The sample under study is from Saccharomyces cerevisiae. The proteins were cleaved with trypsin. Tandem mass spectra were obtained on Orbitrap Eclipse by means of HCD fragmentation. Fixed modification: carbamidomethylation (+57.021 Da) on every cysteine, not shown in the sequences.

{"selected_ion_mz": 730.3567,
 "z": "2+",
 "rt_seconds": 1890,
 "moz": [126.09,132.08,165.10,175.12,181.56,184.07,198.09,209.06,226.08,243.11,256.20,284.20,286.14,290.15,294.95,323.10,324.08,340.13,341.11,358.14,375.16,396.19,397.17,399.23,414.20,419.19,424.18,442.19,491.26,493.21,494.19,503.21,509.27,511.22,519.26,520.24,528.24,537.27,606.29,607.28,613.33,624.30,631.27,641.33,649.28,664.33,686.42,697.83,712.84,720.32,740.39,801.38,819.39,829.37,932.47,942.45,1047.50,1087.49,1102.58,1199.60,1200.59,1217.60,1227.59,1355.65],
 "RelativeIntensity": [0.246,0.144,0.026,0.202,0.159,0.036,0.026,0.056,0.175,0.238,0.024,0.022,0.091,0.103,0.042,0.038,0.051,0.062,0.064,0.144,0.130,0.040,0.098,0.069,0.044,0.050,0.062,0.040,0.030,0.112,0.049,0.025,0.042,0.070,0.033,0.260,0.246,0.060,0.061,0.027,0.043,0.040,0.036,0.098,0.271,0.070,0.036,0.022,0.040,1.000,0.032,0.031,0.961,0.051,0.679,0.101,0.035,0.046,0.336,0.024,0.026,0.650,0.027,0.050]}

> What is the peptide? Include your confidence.
NQDK(ac)LVAETEDR (0.99)

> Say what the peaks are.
{"175.12": "y1", "290.15": "y2", "419.19": "y3", "520.24": "y4", "649.28": "y5", "720.32": "y6", "819.39": "y7", "932.47": "y8", "1102.58": "y9", "1217.60": "y10", "243.11": "b2", "358.14": "b3", "528.24": "b4", "641.33": "b5", "740.39": "b6", "503.21": "y4-NH3", "631.27": "y5-H2O", "801.38": "y7-H2O", "1199.60": "y10-H2O", "664.33": "y11-H2O²⁺", "226.08": "b2-NH3", "340.13": "b3-H2O", "341.11": "b3-NH3", "511.22": "b4-NH3", "624.30": "b5-NH3", "613.33": "a5", "256.20": "int. K(ac)L-CO", "284.20": "int. K(ac)L", "286.14": "int. DK(ac)", "399.23": "int. DK(ac)L", "414.20": "int. QDK(ac)", "126.09": "imm K(ac)-NH3", "1200.59": "y10-H2O iso1"}

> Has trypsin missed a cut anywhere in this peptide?
None were missed.

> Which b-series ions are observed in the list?
b2, b3, b4, b5 and b6.

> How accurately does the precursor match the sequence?
m/z calculated: 730.3548. Resulting error: +2.6 ppm.

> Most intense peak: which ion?
The peak at m/z 720.32 is the ion y6, which here means the last 6 residues (AETEDR), charge 1+.